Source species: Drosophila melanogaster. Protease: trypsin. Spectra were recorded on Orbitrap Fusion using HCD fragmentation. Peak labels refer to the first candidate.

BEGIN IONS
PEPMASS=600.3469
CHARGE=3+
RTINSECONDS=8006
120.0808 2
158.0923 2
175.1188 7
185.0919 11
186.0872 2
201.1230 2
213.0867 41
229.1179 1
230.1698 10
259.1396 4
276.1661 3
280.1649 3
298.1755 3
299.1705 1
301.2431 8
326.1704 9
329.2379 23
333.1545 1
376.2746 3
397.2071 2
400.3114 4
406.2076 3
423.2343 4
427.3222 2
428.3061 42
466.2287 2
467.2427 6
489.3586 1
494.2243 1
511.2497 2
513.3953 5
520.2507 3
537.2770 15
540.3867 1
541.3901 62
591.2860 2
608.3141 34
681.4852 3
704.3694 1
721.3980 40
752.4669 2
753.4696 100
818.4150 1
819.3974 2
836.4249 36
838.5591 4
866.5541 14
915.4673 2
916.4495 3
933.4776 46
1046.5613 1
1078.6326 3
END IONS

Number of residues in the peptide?
14 amino acid residues.

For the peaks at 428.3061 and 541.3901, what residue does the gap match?
The gap comes to 113.0840. The residue that fits is leucine or isoleucine (L/I), residue mass 113.0841.

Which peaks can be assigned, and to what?
y1 +R = 175.1188, y2 +T = 276.1661, y3 +F = 423.2343, y4 +N = 537.2770, y5 +A = 608.3141, y6 +I = 721.3980, y7 +D = 836.4249, y8 +P = 933.4776, y8^2+ = 467.2427, y9 +L = 1046.5613, b1 +[+229.1629]-V = 329.2379, b2 +V = 428.3061, b3 +L = 541.3901, b5 +PD = 753.4696, b6 +L = 866.5541, b8 +PD = 1078.6326, y1-NH3 = 158.0923, y2-NH3 = 259.1396, y3-NH3 = 406.2076, y4-NH3 = 520.2507, y5-NH3 = 591.2860, y6-NH3 = 704.3694, y7-H2O = 818.4150, y7-NH3 = 819.3974, y8-H2O = 915.4673, y8-NH3 = 916.4495, a1 = 301.2431, a2 = 400.3114, a3 = 513.3953, a6 = 838.5591, internal PD-CO = 185.0919, internal AN = 186.0872, internal DL-CO = 201.1230, internal PD = 213.0867, internal DL = 229.1179, internal IAN = 299.1705, internal LPD = 326.1704, internal ANF = 333.1545, internal PDIA = 397.2071, internal PDIAN = 511.2497, immonium F = 120.0808, intact tag = 230.1698

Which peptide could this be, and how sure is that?
[+229.1629]-VVLPDLPDIANFTR, 99%